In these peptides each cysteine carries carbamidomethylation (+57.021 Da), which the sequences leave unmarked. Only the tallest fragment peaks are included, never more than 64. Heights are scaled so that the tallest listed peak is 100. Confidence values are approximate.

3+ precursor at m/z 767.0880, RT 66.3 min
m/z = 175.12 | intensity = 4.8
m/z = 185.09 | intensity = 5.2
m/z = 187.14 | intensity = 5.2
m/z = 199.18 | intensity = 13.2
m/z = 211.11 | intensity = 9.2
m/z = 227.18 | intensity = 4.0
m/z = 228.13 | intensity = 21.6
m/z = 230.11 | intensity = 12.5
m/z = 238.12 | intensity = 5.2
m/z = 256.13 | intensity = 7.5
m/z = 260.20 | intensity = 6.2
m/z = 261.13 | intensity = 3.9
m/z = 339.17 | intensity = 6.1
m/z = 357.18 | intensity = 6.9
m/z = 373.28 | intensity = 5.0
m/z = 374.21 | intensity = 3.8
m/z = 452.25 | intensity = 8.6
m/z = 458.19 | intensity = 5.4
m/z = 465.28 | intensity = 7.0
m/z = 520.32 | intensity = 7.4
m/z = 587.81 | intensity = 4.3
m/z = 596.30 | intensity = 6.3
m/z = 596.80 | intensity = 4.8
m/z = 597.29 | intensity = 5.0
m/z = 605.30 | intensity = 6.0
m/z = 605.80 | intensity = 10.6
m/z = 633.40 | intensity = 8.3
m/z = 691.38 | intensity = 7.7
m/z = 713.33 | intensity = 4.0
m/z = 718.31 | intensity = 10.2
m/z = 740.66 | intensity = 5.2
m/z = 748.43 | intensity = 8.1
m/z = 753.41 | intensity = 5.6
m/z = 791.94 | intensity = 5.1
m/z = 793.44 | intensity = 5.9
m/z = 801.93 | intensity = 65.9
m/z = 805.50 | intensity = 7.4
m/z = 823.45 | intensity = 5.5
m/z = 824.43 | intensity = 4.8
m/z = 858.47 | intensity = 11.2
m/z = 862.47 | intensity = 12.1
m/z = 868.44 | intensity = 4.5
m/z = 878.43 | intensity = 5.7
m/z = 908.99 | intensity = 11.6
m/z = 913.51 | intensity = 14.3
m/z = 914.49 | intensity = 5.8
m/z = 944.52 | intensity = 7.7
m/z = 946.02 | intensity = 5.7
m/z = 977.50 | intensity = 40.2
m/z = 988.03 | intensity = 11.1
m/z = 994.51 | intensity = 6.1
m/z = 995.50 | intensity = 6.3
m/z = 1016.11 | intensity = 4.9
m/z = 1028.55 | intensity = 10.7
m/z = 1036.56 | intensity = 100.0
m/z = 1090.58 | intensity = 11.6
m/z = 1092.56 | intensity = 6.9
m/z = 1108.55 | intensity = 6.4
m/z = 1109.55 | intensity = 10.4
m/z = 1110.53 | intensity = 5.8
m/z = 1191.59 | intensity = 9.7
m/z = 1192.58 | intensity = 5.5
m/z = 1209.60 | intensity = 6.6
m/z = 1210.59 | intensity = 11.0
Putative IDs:
#1 VQPSATLPPDQPQITGLVLFR and a sodium ion in place of a proton (+21.982 Da), position not fixed by the fragments (prob. 0.40)
#2 something else (prob. 0.60)
Neutral mass: 2298.242 Da
Marked peaks: 1036.56 is y19++ | 801.93 is y14++ | 228.13 is b2+ | 908.99 is y16++ | 858.47 is y15++ | 988.03 is y18++ | 211.11 is b2-NH3+ | 944.52 is y17++ | 691.38 is y19+++ | 256.13 is int(PSA) | 805.50 is y7+ | 357.18 is int(PSAT) | 753.41 is y13++ | 238.12 is int(PSA-H2O) | 175.12 is y1+

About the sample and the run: This one is from Mus musculus. Recorded for this sample: material: cerebrospinal fluid; extract: ENRICH-iST bead enrichment. The proteins underwent trypsin digestion. Acquisition was done on Q Exactive.